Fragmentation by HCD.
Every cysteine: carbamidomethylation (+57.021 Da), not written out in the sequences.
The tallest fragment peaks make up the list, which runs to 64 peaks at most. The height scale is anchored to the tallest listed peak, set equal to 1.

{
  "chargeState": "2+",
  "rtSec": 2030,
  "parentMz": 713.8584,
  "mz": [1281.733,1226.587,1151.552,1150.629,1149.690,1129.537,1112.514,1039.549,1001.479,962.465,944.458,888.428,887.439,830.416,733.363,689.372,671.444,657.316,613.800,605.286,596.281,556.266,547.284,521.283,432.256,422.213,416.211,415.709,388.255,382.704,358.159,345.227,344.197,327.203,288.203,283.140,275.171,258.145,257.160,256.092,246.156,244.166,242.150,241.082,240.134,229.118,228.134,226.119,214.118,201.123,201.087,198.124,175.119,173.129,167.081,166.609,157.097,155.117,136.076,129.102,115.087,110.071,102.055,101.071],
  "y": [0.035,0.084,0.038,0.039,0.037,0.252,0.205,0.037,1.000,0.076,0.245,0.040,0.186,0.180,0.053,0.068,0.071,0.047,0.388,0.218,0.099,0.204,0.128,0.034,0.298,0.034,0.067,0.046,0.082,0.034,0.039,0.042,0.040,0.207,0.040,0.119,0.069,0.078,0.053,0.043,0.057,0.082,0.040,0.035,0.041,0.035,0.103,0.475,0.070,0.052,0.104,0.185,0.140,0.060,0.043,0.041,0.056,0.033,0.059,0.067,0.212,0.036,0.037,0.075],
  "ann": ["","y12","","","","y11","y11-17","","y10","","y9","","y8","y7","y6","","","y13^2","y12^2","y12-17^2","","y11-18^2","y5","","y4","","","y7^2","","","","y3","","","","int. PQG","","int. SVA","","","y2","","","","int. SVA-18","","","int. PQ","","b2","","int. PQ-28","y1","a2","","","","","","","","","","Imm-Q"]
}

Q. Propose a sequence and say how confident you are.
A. LSPQGGGPWDSVAR
Chance of being right: 0.99

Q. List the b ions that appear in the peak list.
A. b2.

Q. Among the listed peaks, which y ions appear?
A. y1, y2, y3, y4, y5, y6, y7, y8, y9, y10, y11, y12 and y13.

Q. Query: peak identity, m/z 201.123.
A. The peak at m/z 201.123 comes from b2, that is, the first 2 residues (LS), charge 1+.